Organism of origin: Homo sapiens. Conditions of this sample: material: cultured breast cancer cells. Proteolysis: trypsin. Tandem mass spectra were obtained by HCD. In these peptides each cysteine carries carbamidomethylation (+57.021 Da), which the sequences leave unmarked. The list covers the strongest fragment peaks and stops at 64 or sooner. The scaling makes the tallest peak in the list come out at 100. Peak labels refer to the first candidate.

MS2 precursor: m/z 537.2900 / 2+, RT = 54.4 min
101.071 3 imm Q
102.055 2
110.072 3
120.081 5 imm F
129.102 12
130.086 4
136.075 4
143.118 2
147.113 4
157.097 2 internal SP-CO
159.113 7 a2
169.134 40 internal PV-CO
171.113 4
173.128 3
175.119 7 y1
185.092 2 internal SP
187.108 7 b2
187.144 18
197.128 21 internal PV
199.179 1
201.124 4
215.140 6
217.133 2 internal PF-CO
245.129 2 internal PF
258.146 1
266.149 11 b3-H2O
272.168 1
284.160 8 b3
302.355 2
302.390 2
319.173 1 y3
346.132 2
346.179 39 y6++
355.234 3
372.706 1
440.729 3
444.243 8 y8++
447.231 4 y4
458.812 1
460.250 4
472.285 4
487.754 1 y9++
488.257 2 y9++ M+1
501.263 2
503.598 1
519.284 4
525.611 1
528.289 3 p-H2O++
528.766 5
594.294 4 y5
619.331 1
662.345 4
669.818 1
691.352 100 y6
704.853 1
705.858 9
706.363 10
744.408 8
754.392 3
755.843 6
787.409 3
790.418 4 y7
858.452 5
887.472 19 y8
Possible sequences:
* VSPVPFQSGR, probability 0.99
PTMs: none
Theoretical neutral mass: 1072.5665 Da
Precursor mass error: -1.0 ppm
Protein's organism: Homo sapiens
Precursor neutral mass: 1072.565 Da
Order not fixed by the main ion series: S8-G9